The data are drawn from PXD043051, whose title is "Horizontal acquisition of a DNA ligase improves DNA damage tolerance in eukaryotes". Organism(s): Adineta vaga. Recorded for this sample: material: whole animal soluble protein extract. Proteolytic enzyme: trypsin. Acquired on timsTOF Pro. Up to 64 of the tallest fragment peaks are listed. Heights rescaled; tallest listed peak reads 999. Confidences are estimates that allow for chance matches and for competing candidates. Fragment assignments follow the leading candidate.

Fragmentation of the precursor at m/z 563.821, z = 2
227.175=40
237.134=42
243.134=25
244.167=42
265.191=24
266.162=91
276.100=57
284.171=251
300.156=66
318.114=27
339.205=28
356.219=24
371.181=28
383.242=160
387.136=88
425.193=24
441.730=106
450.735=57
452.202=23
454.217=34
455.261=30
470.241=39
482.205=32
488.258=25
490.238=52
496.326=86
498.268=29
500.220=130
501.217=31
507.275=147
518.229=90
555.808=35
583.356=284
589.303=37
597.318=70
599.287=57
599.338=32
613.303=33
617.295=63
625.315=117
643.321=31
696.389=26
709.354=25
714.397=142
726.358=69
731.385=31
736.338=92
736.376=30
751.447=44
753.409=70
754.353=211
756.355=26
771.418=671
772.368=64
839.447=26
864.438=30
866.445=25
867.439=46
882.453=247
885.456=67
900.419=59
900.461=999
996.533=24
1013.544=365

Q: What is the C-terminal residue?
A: Residue: lysine (K).

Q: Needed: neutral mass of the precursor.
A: Taking the proton mass 1.00728 off the m/z and then multiplying by 2 gives 1125.627 Da.

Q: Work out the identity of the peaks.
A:
284.171 y2 +HK
383.242 y3 +V
496.326 y4 +I
583.356 y5 +S
714.397 y6 +M
771.418 y7 +G
900.461 y8 +E
450.735 y8++
1013.544 y9 +L
507.275 y9++
227.175 b2 +IL
356.219 b3 +E
266.162 y2-H2O
696.389 y6-H2O
753.409 y7-H2O
882.453 y8-H2O
441.730 y8-H2O++
498.268 y9-H2O++
613.303 b6-H2O
237.134 internal-VH
243.134 internal-LE
276.100 internal-GMS
300.156 internal-LEG
318.114 internal-EGM

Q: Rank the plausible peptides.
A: ILEGMSIVHK
Probability: 99%

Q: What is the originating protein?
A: Peptidyl-prolyl cis-trans isomerase (XAT740_LOCUS11729, A0A814EQ91, Adineta ricciae), residues 158 to 167.

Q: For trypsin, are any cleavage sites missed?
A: None were missed.

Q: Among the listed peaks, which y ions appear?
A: y2, y3, y4, y5, y6, y7, y8 and y9.

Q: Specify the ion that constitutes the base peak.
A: The peak at m/z 900.461 is the ion y8, which here means the last 8 residues (EGMSIVHK), charge 1+.